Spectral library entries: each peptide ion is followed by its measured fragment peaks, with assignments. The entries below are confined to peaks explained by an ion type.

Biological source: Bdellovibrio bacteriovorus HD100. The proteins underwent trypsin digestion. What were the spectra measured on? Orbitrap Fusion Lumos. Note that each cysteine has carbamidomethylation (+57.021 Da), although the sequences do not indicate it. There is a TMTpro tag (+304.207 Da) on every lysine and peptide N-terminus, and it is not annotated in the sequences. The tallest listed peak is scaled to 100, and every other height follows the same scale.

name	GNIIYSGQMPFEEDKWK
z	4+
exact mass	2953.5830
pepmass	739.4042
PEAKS
(136.075;22) (Imm-Y)
(217.133;11) (int PF-CO)
(245.128;6) (int PF)
(251.102;8) (int YS)
(273.119;12) (int SGQ)
(305.214;10) (intact tag)
(436.182;9) (int YSGQ)
(451.319;60) (y1)
(476.278;37) (b2)
(535.354;12) (y3²⁺)
(561.366;15) (a3)
(589.362;100) (b3)
(637.398;16) (y2)
(657.390;10) (y5²⁺)
(702.446;81) (b4)
(721.908;13) (y6²⁺)
(795.442;17) (y7²⁺)
(843.969;76) (y8²⁺)
(865.508;21) (b5)
(909.488;9) (y9²⁺)
(952.540;6) (b6)
(1009.562;6) (b7)
(1050.542;8) (int PFEEDK)
(1137.620;9) (b8)
Chance of being right: 99%

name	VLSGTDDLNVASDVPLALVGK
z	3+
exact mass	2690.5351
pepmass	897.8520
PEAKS
(183.149;12) (int PL-CO)
(211.144;13) (int PL)
(214.118;5) (int NV)
(228.134;5) (int LN)
(274.104;3) (int GTD)
(282.181;28) (int PLA)
(305.215;4) (intact tag)
(332.107;3) (int TDD)
(343.161;3) (int DLN)
(373.171;4) (int VASD)
(389.128;3) (int GTDD)
(395.265;17) (int PLAL)
(404.283;17) (b1)
(451.320;17) (y1)
(494.333;6) (int PLALV)
(501.334;7) (y7²⁺)
(508.340;100) (y2)
(517.366;25) (b2)
(604.402;13) (b3)
(607.408;47) (y3)
(661.420;10) (b4)
(720.491;32) (y4)
(762.466;9) (b5)
(791.532;20) (y5)
(877.496;13) (b6)
(904.621;6) (y6)
(974.509;4) (b7-H2O)
(992.520;63) (b7)
(1001.665;60) (y7)
(1105.607;26) (b8)
(1219.646;28) (b9)
(1318.714;14) (b10)
(1389.747;5) (b11)
(1591.810;10) (b13)
(1690.878;9) (b14)
Chance of being right: 99%

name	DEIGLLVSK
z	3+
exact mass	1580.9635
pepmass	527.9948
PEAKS
(305.214;20) (intact tag)
(420.241;5) (b1)
(451.319;34) (y1)
(508.342;9) (y7-H2O²⁺)
(538.351;77) (y2)
(549.283;25) (b2)
(637.421;30) (y3)
(662.368;8) (b3)
(719.388;100) (b4)
(750.508;4) (y4)
(804.475;19) (a5)
(832.471;70) (b5)
(945.556;14) (b6)
Chance of being right: 99%

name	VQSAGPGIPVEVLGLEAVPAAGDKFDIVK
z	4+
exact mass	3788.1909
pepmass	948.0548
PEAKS
(300.153;6) (int GLE)
(305.214;6) (intact tag)
(326.170;29) (int PVE)
(404.279;9) (b1)
(425.238;11) (int PVEV)
(451.319;84) (y1)
(663.471;32) (y3)
(679.435;10) (y6²⁺)
(690.413;11) (b4)
(747.429;11) (b5)
(778.496;14) (y4)
(800.981;8) (y9²⁺)
(885.023;100) (y11²⁺)
(901.506;25) (b7)
(934.549;8) (y12²⁺)
(963.576;36) (y22³⁺)
(970.073;10) (y13²⁺)
(1014.589;73) (b8)
(1091.148;7) (y15²⁺)
(1119.642;11) (y16²⁺)
Chance of being right: 98%

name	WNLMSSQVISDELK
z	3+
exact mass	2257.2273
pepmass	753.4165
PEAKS
(203.065;7) (int SD)
(285.120;5) (int SSQ-H2O)
(303.130;10) (int SSQ)
(305.212;23) (intact tag)
(451.319;100) (y1)
(564.402;38) (y2)
(605.337;33) (b2)
(693.444;11) (y3)
(718.418;81) (b3)
(808.472;24) (y4)
(849.459;64) (b4)
(895.503;43) (y5)
(936.488;18) (b5)
(1005.515;10) (b6-H2O)
(1008.586;23) (y6)
(1023.528;7) (b6)
(1123.581;7) (a7)
(1151.580;21) (b7)
(1250.656;9) (b8)
Chance of being right: 99%